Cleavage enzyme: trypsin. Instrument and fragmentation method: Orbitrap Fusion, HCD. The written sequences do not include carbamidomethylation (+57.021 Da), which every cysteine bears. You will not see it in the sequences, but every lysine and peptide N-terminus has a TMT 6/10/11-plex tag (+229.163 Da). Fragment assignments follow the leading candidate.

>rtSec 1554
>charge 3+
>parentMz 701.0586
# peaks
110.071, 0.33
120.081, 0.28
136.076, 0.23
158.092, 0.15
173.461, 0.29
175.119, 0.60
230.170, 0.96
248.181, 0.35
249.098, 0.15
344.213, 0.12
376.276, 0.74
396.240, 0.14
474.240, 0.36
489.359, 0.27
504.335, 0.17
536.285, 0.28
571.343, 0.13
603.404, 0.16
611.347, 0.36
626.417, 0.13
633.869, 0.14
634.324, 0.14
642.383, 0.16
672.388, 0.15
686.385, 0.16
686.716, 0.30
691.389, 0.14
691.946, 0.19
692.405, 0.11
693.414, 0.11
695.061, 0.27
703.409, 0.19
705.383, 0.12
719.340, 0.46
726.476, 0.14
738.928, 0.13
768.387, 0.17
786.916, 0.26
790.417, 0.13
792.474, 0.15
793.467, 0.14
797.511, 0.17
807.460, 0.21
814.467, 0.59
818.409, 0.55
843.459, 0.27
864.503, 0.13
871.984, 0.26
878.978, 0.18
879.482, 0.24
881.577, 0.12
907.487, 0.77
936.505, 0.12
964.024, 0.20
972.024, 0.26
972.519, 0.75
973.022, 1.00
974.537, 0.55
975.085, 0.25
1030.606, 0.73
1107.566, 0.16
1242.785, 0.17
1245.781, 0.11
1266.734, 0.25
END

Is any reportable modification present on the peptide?
No, nothing to report.

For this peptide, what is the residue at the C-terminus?
Arginine [R].

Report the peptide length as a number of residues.
17 residues long.

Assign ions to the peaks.
y1 = 175.119, y6 = 692.405, y9 = 1030.606, y11 2+ = 642.383, y15 2+ = 814.467, y16 2+ = 871.984, b2 = 474.240, b5 = 719.340, b6 = 818.409, b8 2+ = 536.285, b11 2+ = 705.383, b12 2+ = 786.916, b13 2+ = 843.459, b14 2+ = 878.978, b15 2+ = 907.487, b16 2+ = 964.024, y1-NH3 = 158.092, y11-NH3 = 1266.734, y11-NH3 2+ = 633.869, a6 = 790.417, p-H2O 3+ = 695.061, internal-PQIYLA = 686.385, Y immonium = 136.076, whole tag = 230.170, b14 2+ isotope = 879.482

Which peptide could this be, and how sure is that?
EDSTGVPRPQIYLAGLR (0.99)

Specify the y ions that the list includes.
y1, y6, y9, y11, y15 and y16.

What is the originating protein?
Cilia- and flagella-associated protein 206 (CFAP206, Q8IYR0), residues 585 to 601.

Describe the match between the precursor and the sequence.
The theoretical m/z is 701.0583, which gives an error of +0.4 ppm.

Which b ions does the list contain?
b2, b5, b6, b8, b11, b12, b13, b14, b15 and b16.